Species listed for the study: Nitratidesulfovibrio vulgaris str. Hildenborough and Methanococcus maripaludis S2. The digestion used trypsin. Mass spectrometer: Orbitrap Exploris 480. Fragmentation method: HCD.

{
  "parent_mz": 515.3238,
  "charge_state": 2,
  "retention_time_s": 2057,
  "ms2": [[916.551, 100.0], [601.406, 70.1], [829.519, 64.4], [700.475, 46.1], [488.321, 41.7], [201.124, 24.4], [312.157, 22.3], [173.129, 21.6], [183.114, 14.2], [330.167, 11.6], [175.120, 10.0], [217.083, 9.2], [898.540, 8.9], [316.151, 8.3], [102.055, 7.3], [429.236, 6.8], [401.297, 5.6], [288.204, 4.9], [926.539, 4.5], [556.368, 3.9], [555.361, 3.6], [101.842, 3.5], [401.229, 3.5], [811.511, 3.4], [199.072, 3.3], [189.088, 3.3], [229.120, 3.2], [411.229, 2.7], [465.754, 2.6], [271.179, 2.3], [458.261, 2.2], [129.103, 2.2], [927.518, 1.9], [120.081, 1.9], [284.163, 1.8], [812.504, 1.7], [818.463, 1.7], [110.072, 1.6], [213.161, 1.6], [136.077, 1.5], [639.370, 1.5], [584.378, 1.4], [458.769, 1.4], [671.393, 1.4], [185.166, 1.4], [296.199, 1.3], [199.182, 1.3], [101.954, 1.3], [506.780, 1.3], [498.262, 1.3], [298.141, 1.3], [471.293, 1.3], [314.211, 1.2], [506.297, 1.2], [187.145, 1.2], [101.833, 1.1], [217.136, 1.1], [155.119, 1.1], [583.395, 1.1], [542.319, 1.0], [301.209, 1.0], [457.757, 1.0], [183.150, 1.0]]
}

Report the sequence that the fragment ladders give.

Neutral precursor mass: 1028.633 Da, from m/z 515.3238 at charge 2+.

y series read C-terminus first; origin at water plus a proton (19.018):
y1 175.120: +156.102 = R
y2 288.204: +113.084 = L/I
y4 488.321: +200.117 = a gap that fits L/I + S, or T + V (order open)
y5 601.406: +113.085 = L/I
y6 700.475: +99.069 = V
y7 829.519: +129.044 = E
y8 916.551: +87.032 = S
Whole peptide (MH+) minus the last y ion: 113.09 = L/I

From the N-terminus, the b series, with one proton (1.007) as its origin:
b2 201.124: +200.117 = a gap that fits L/I + S, or T + V (order open)
b3 330.167: +129.043 = E
b4 429.236: +99.069 = V
b5 542.319: +113.083 = L/I

That gives LSEVL[200.117 Da]LR; these steps do not settle the rest. Leu and Ile weigh the same, so both are written L.

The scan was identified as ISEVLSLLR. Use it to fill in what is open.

SL accounts for the 200.117 gap (calc. 200.116).
Calculated mass 1028.623 Da; observed 1028.633 Da.

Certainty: 0.99
Ions assigned: {"immonium E": 102.055, "a2": 173.129, "y1": 175.120, "b2-H2O": 183.114, "int VL-CO": 185.166, "int SE-CO": 189.088, "int SE-H2O": 199.072, "b2": 201.124, "int VL": 213.161, "int SE": 217.083, "int EV": 229.120, "y2-NH3": 271.179, "y2": 288.204, "int LSL-H2O": 296.199, "int SEV-H2O": 298.141, "y5++": 301.209, "b3-H2O": 312.157, "int LSL": 314.211, "int SEV": 316.151, "b3": 330.167, "b4-H2O": 411.229, "b4": 429.236, "y4-NH3": 471.293, "y4": 488.321, "b5": 542.319, "y5-H2O": 583.395, "y5-NH3": 584.378, "y5": 601.406, "y6": 700.475, "y7-H2O": 811.511, "y7": 829.519, "y8-H2O": 898.540, "y8": 916.551}